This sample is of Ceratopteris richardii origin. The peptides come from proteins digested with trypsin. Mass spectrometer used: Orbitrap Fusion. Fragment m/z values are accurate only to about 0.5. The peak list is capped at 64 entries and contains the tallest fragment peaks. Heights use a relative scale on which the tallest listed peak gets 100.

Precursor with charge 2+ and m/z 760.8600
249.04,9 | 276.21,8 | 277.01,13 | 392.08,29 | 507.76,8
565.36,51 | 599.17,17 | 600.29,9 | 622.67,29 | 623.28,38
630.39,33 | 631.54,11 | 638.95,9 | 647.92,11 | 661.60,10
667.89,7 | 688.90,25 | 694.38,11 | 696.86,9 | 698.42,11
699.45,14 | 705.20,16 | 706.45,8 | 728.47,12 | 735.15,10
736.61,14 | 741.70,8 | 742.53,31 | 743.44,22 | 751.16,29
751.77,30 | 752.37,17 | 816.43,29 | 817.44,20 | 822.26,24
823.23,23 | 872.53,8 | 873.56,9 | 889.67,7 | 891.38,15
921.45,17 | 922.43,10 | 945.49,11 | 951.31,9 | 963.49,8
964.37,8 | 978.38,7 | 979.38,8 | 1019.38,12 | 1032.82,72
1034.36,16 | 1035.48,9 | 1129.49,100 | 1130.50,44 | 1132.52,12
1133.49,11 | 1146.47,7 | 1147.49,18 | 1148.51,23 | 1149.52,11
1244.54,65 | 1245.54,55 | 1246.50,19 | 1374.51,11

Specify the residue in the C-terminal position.
That is lysine (K).

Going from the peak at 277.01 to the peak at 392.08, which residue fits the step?
The gap comes to 115.07. The residue that fits is aspartate (D), residue mass 115.03.

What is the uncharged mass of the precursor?
Neutral mass = 2 × (m/z − 1.00728) = 1519.705 Da.

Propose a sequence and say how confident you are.
FEDPSEGEGALIEK
Match confidence: 99%

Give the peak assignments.
249.04: a2; 276.21: y2; 277.01: b2; 392.08: b3; 565.36: y11++; 623.28: y12++; 630.39: y6; 631.54: y6 isotope; 705.20: b6; 751.77: precursor-H2O++; 816.43: y8; 817.44: y8 isotope; 891.38: b8; 945.49: y9; 1019.38: b10; 1129.49: y11; 1130.50: y11 isotope; 1132.52: b11; 1244.54: y12; 1374.51: b13

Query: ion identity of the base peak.
m/z 1129.49 is y11: the last 11 residues (PSEGEGALIEK), charge 1+.

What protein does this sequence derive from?
V-type proton ATPase catalytic subunit A (KP509_37G042600, A0A8T2Q8K7), residues 590 to 603.

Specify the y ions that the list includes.
y2, y6, y8, y9, y11 and y12.

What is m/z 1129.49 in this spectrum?
m/z 1129.49 is due to y11, that is, the last 11 residues (PSEGEGALIEK), charge 1+.